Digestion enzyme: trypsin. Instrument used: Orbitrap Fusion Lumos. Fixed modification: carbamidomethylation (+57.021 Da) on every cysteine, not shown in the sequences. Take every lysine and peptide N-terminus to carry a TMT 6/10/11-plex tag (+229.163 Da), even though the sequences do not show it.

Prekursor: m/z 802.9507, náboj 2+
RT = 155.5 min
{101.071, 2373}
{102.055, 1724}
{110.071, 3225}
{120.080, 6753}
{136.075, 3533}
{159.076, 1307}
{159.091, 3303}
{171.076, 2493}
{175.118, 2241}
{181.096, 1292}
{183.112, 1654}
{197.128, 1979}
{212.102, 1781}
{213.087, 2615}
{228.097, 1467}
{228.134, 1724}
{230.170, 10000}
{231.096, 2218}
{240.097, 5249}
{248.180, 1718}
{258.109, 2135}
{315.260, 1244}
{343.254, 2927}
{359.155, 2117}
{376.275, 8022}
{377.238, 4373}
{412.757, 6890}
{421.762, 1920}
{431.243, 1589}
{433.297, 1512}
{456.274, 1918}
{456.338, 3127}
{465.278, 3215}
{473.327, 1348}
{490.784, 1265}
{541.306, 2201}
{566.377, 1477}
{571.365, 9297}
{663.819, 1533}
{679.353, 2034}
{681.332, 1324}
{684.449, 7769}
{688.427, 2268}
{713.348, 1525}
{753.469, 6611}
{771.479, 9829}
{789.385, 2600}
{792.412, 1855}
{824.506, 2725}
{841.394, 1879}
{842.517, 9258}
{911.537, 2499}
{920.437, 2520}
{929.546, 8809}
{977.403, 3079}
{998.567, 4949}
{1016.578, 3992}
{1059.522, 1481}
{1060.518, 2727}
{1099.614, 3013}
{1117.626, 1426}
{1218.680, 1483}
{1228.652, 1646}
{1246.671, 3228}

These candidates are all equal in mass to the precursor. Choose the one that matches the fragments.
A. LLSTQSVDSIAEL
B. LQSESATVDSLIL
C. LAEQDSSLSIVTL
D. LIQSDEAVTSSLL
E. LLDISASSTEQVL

The answer is E. The counts of b and y ions that match are 2 for A, 1 for B, 1 for C, 2 for D and 10 for E.

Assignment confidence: secure
Peak assignments: cleaved tag at 230.170, b5 at 771.479, b3 at 571.365, b6 at 842.517, b7 at 929.546, b4 at 684.449, b5-18 at 753.469, b8-18 at 998.567, b8 at 1016.578, b10 at 1246.671, b2 at 456.338, b9-18 at 1099.614, b1 at 343.254, b6-18 at 824.506, b7-18 at 911.537, imm Q at 101.071, internal TEQ at 359.155, imm E at 102.055, b10-18 at 1228.652, a10 at 1218.680, b9 at 1117.626, a1 at 315.260